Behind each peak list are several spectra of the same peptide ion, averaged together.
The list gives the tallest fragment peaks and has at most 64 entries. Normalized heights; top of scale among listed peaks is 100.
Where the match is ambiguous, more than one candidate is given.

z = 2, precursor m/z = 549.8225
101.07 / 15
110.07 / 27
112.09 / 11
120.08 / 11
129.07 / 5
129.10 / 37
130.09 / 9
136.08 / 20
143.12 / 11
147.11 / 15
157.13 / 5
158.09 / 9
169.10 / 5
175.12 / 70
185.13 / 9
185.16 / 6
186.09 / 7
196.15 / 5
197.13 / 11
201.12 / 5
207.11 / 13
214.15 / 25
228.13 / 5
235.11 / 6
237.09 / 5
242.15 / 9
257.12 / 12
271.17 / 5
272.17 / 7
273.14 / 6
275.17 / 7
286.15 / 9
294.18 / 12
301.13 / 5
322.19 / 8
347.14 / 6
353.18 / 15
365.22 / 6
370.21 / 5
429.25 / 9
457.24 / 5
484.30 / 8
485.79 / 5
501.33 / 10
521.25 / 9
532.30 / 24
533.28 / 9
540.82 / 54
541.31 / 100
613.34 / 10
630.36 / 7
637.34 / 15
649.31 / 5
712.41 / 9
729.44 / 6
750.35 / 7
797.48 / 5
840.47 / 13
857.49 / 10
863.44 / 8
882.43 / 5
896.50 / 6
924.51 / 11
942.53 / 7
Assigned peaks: 175.12 is y1 +R, 501.33 is y4 +GLR, 630.36 is y5 +E, 729.44 is y6 +V, 365.22 is y6^2, 857.49 is y7 +Q, 429.25 is y7^2, 485.79 is y8^2 +I, 242.15 is b2 +QI, 370.21 is b3 +Q, 924.51 is b8, 158.09 is y1-NH3, 484.30 is y4-NH3, 613.34 is y5-NH3, 712.41 is y6-NH3, 840.47 is y7-NH3, 353.18 is b3-NH3, 637.34 is b6-H2O, 101.07 is a1, 214.15 is a2, 540.82 is parent-H2O^2, 541.31 is parent-NH3^2, 228.13 is int QV, 112.09 is imm(R-NH3)
Ranked matches:
  QIQVEGLRR - 99%
Mods: none; Share of listed intensity explained: 53%; Species: Escherichia coli

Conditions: This one is from Escherichia coli. Fragmented by HCD.